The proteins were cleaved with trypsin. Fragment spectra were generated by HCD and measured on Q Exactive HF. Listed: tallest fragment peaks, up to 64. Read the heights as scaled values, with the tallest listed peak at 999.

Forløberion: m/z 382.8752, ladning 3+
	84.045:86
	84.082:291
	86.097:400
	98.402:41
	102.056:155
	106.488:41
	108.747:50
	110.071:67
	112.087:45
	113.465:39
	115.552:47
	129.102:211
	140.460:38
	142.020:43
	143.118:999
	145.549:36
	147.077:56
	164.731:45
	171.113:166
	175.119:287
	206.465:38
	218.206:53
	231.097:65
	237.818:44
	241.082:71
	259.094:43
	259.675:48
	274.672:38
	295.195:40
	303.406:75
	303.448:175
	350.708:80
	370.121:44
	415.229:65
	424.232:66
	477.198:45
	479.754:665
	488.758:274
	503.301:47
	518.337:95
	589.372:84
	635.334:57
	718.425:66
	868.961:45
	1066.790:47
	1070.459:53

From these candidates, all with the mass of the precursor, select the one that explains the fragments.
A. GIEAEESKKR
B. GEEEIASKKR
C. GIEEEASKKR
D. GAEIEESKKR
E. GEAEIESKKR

C.

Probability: 0.99
What each peak is:
E-H2O immonium	84.045
K-NH3 immonium	84.082
L/I immonium	86.097
E immonium	102.056
R-NH3 immonium	112.087
a2	143.118
b2	171.113
y1	175.119
internal EE-CO	231.097
internal EE-H2O	241.082
internal EE	259.094
y4++	259.675
y5++	295.195
y6-H2O++	350.708
y7-H2O++	415.229
y7++	424.232
y8-H2O++	479.754
y8++	488.758
y4	518.337
y5	589.372
y6	718.425